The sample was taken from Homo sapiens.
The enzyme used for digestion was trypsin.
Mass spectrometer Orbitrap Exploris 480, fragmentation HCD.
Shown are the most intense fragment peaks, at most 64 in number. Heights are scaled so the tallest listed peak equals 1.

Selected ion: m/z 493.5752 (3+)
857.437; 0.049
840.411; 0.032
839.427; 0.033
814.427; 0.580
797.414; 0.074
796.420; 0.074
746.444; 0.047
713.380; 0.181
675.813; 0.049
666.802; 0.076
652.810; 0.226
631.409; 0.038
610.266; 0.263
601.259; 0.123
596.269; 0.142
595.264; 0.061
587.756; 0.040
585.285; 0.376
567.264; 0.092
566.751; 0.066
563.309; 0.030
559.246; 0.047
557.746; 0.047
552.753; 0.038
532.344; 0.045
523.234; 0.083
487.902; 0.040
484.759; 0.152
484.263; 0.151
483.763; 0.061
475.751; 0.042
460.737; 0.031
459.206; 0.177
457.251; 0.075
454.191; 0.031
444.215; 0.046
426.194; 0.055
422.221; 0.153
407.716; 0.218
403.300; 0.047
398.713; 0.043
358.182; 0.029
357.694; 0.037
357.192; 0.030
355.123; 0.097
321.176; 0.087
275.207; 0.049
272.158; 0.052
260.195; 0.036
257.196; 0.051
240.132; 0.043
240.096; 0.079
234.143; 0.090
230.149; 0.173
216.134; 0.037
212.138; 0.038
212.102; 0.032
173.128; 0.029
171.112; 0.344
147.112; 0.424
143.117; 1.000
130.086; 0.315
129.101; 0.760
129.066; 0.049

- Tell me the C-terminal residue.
  Lysine, symbol K.

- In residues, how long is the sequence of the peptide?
  Number of residues: 13.

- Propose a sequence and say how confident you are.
  RGTEDRSDQSSLK [very high, 99%]

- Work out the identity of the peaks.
  - 147.11: y1
- 260.20: y2
- 460.74: y8²⁺
- 444.22: b4
- 559.25: b5
- 358.18: b6²⁺
- 459.21: b8²⁺
- 523.23: b9²⁺
- 566.75: b10²⁺
- 610.27: b11²⁺
- 666.80: b12²⁺
- 129.10: y1-H2O
- 130.09: y1-NH3
- 652.81: y12-H2O²⁺
- 557.75: b10-H2O²⁺
- 601.26: b11-H2O²⁺
- 487.90: parent-NH3³⁺
Probably co-isolated: AVTKYTSSK, 2+, precursor 492.77. Ions: b2 171.11, y2 234.14, b3 272.16, y3 321.18, y4 422.22, y5 585.29, y6 713.38, y7 814.43